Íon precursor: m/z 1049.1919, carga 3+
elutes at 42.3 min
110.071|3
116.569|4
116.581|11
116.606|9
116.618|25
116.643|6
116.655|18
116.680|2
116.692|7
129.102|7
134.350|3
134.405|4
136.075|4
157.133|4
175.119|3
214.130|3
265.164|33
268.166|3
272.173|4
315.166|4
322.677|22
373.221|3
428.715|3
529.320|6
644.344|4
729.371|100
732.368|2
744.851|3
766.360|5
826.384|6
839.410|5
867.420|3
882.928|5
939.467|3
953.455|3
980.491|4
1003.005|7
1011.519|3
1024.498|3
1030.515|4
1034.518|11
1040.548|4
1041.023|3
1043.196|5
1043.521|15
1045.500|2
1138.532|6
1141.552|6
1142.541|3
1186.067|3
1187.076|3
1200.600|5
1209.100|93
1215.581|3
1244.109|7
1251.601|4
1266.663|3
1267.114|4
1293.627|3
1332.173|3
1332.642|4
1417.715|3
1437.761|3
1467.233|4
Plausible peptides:
#1 GRVGLMDPWESPYYIILNANPDDRTPR: 0.99
PTMs: none | Chemical formula: C140H213N39O42S | Calculated mass: 3144.5451 Da | Explained intensity: 64% | Bonds covered: 13 of 26 | From protein: Prepilin-type N-terminal cleavage/methylation domain-containing protein (Amuc_0745, B2UQ46) | Position in protein: 144-170 | Observed mass: 3144.554 Da
Fragment ions: 136.075: Imm-Y, 175.119: y1, 214.130: b2, 265.164: y4^2, 272.173: y2, 322.677: y5^2, 373.221: y3, 428.715: y7^2, 529.320: y4, 644.344: y5, 729.371: b7, 744.851: b13^2, 826.384: b14^2, 839.410: y7-NH3, 882.928: b15^2, 939.467: b16^2, 953.455: y8-NH3, 1003.005: y17^2, 1043.196: prec-H2O^3, 1043.521: prec-NH3^3, 1138.532: y10-NH3, 1141.552: b10, 1200.600: y20-NH3^2, 1209.100: y20^2, 1251.601: b22^2

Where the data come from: Organism: Akkermansia muciniphila ATCC BAA-835. The sample: strain: MucT (ATCC BAA-835); material: cells; medium: basal medium; treatment: vehicle control; time: 21 h. For digestion, trypsin was used. Instrument used: Orbitrap Exploris 480. Fragmentation used: HCD.